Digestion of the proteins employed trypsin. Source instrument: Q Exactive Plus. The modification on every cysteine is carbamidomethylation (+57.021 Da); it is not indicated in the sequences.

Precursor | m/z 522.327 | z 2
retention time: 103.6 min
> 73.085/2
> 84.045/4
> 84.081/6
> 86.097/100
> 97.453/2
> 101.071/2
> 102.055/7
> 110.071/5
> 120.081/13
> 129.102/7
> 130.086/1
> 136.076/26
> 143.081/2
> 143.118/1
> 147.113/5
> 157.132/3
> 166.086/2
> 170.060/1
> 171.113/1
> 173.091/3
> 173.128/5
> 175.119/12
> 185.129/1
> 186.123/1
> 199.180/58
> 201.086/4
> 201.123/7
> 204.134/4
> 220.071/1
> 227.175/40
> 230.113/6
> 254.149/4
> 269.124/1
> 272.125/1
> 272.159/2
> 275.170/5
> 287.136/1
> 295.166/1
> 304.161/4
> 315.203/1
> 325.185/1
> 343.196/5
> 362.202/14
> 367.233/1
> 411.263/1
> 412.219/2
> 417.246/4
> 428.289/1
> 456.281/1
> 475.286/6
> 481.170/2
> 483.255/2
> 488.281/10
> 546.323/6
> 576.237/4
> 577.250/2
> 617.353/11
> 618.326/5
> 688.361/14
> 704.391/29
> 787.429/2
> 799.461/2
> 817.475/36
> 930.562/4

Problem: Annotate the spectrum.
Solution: 147.11 y1 | 204.13 y2 | 275.17 y3 | 362.20 y4 | 475.29 y5 | 546.32 y6 | 704.39 y8 | 817.48 y9 | 930.56 y10 | 227.18 b2 | 129.10 y1-H2O | 130.09 y1-NH3 | 186.12 y2-H2O | 799.46 y9-H2O | 199.18 a2 | 143.08 internal AA | 157.13 internal AL-CO | 173.13 internal LS-CO | 185.13 internal AL | 201.12 internal LS | 230.11 internal SAA | 254.15 internal LSA-H2O | 272.16 internal LSA | 343.20 internal LSAA | 84.08 immonium K-NH3 | 86.10 immonium L/I

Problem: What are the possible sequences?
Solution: LLLSAALSAGK
Probability correct: 0.99

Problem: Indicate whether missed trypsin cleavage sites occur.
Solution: No missed sites.

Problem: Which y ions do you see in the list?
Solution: y1, y2, y3, y4, y5, y6, y8, y9 and y10.

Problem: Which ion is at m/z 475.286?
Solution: Peak at m/z 475.286, assigned y5: the last 5 residues (LSAGK), charge 1+.

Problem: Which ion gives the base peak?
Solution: The peak at m/z 86.097 is immonium L/I: the immonium ion of leucine or isoleucine.